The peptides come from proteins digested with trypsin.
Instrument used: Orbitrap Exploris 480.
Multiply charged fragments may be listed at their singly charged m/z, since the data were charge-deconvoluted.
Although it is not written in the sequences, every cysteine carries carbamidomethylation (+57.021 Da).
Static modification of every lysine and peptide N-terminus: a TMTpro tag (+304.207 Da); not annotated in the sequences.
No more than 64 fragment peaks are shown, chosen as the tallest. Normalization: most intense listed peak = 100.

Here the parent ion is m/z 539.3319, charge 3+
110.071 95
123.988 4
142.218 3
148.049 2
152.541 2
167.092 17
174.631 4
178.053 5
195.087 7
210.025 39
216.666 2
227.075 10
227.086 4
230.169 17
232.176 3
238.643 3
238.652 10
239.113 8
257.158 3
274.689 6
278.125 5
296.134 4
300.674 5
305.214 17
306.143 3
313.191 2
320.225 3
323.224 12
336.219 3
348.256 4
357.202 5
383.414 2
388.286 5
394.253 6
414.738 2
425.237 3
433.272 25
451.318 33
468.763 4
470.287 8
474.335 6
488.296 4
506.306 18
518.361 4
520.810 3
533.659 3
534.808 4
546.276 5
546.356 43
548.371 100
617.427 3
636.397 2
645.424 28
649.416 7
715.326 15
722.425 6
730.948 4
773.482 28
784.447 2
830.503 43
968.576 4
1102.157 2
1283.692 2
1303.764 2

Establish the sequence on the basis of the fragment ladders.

Neutral precursor mass: 1614.974 Da, from m/z 539.3319 at charge 3+.

The y-ion series, read from the C-terminus, with a start of 19.018 (water plus a proton):
y1 451.318: +432.300 = K(+304.21)
y2 548.371: +97.053 = P
y3 649.416: +101.045 = T
End of the y ladder to MH+: 966.57 = a gap, left open

b series (read from the N-terminus; start 1.007, a proton):
b1 433.272: +432.265 = Q with the terminal +304.21
b2 546.356: +113.084 = L/I
b3 645.424: +99.068 = V
b4 773.482: +128.058 = Q
b5 830.503: +57.021 = G

Across the two ladders, b 830.503 to the complement of y 649.416: 137.07 = H

With a calculated mass of 1614.970 Da, QLVQGHTPK is the matched peptide. The ladders do not distinguish L from I.

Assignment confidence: 0.99
Labelled peaks: 110.071 imm. H | 167.092 int GH-CO | 195.087 int GH | 239.113 int HT | 274.689 y2 2+ | 278.125 int GHT-H2O | 296.134 int GHT | 305.214 tag ion | 433.272 b1 | 451.318 y1 | 518.361 a2 | 534.808 b7 2+ | 546.356 b2 | 548.371 y2 | 617.427 a3 | 645.424 b3 | 649.416 y3 | 773.482 b4 | 830.503 b5